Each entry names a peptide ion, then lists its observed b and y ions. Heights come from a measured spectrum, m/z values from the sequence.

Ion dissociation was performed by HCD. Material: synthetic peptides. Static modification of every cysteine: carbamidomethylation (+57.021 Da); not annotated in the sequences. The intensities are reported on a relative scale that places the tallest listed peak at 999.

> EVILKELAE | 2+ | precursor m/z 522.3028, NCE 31
148.060 999 y1
219.098 430 y2
229.118 519 b2
342.202 150 b3
461.224 80 y4
589.319 709 y5
702.403 769 y6
712.424 110 b6
815.487 599 y7

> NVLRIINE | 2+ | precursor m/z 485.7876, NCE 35
148.060 200 y1
214.119 260 b2
242.156 30 b4++
262.103 270 y2
298.698 20 b5++
327.203 30 b3
375.187 20 y3
483.304 120 b4
596.388 150 b5
644.373 150 y5
709.472 280 b6
757.457 999 y6
823.515 120 b7
856.525 30 y7

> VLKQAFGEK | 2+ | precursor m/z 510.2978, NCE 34
147.113 999 y1
213.160 330 b2
276.155 80 y2
333.177 280 y3
372.724 100 b7++
404.222 290 y7++
460.764 90 y8++
469.313 80 b4
480.245 410 y4
551.282 460 y5
679.341 739 y6
807.436 719 y7
920.520 70 y8

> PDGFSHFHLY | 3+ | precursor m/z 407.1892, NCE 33
182.081 999 y1
213.087 410 b2
270.108 300 b3
295.165 330 y2
321.138 150 b6++
358.679 140 y5++
394.672 50 b7++
402.195 140 y6++
417.177 90 b4
432.224 330 y3
463.201 280 b8++
475.730 30 y7++
504.209 110 b5
561.754 80 y9++
579.293 140 y4
641.268 509 b6
716.352 70 y5
788.336 509 b7
803.383 180 y6
925.395 60 b8